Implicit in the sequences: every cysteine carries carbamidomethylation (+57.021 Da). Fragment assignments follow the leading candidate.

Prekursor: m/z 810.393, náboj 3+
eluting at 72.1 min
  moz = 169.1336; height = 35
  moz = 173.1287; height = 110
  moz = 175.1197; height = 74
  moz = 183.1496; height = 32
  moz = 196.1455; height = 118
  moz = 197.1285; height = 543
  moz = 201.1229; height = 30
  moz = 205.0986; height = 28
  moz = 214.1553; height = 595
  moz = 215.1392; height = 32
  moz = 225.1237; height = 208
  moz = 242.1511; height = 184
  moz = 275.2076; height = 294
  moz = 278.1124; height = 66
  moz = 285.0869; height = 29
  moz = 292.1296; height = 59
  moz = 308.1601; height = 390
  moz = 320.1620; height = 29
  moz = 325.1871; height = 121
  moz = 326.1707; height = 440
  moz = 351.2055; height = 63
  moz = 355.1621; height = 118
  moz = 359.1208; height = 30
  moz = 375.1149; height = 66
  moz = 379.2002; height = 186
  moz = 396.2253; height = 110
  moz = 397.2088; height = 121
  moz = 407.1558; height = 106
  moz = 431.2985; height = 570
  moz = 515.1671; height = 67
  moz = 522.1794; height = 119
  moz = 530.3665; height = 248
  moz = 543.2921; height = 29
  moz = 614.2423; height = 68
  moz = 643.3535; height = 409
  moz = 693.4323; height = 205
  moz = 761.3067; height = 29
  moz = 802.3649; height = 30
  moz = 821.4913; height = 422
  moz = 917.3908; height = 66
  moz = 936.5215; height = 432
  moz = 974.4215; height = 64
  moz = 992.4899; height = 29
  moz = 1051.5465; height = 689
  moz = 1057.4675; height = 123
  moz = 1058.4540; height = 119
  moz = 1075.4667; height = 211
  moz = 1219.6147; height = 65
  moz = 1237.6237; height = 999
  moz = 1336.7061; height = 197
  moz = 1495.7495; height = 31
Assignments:
* 275.2076 = y2
* 431.2985 = y4
* 530.3665 = y5
* 693.4323 = y6
* 821.4913 = y8
* 936.5215 = y9
* 1051.5465 = y10
* 1237.6237 = y11
* 1336.7061 = y12
* 242.1511 = b2
* 1219.6147 = y11-H2O
* 225.1237 = b2-NH3
* 325.1871 = b3-H2O
* 326.1707 = b3-NH3
* 396.2253 = b4-H2O
* 397.2088 = b4-NH3
* 543.2921 = b5-H2O
* 802.3649 = b8-H2O
* 917.3908 = b9-H2O
* 974.4215 = b10-H2O
* 1075.4667 = b11-H2O
* 214.1553 = a2
* 173.1287 = internal TV-CO
* 197.1285 = internal LT-H2O
* 201.1229 = internal TV
* 205.0986 = internal FG
* 215.1392 = internal LT
* 292.1296 = internal FGS
* 320.1620 = internal TAF
* 359.1208 = internal DDGA
* 375.1149 = internal GSDD
* 407.1558 = internal FGSD
Interpretation: QLTAFGSDDGTVWDDGAYVGVKK (fairly high, 90%)
PTMs: none; Monoisotopic mass: 2428.1547 Da; Matched intensity: 78%; Backbone bonds with an ion: 10 of 22; Protein match: PYK10-binding protein 1 (PBP1, O04314)

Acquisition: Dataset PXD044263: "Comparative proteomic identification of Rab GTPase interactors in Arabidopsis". Taxon: Arabidopsis thaliana. Liquid-grown seedling roots treated with NAA; DTSSP crosslinking, microsome solubilisation in CHAPS, anti-GFP magnetic bead co-IP; short SDS-PAGE, in-gel trypsin digestion; C18 nanoLC 60 min gradient, Q Exactive HF, top-12 HCD. Experimental condition: strain: Col-0; material: roots; treatment: naphthyl acetic acid; dose: 5 µM; time: 3 days after treatment (17 days growth); medium: 0.3x Murashige and Skoog, 1% sucrose, liquid; extract: anti-GFP co-immunoprecipitation of crosslinked microsomes. The peptides come from proteins digested with trypsin.